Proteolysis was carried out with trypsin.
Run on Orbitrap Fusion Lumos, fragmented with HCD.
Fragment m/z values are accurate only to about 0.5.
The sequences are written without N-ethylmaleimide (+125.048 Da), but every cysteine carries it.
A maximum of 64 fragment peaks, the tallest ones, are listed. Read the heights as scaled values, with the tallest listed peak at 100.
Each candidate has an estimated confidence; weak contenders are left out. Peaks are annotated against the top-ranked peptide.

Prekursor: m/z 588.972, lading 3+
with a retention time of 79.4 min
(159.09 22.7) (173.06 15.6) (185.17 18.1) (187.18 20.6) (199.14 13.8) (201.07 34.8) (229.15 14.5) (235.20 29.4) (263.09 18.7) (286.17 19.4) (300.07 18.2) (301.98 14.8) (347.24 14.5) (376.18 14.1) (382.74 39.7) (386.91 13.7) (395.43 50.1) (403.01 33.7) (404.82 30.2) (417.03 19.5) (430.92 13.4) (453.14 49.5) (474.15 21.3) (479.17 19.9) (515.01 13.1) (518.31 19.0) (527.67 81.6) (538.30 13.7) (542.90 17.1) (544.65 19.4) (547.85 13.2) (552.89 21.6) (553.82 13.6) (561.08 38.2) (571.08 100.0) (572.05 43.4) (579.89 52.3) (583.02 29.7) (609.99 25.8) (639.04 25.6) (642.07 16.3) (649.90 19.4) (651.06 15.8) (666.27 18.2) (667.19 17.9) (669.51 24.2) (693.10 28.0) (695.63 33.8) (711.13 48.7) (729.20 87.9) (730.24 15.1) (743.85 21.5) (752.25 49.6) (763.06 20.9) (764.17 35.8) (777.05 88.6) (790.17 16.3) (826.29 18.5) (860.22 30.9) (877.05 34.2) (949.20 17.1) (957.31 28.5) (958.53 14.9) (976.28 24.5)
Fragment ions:
- y5²⁺, 286.17
- b7²⁺, 404.82
- b8²⁺, 453.14
- y4, 474.15
- y9²⁺, 479.17
- y10²⁺, 527.67
- y5, 571.08
- y5 iso1, 572.05
- parent-H2O³⁺, 583.02
- y6, 642.07
- b6-H2O, 693.10
- b6, 711.13
- y7, 729.20
- y7 iso1, 730.24
- b7-H2O, 790.17
- y8, 860.22
- y9, 957.31
Proposed sequence: EMLHVTPPMSAPDVLK 0.99
Formula: C78H129N19O23S2 | Calculated monoisotopic mass: 1763.8950 Da | Precursor neutral mass: 1763.894 Da | Peptide ends: one end was not made by the enzyme | Stretches of unproven order: E1-T6, D13-K16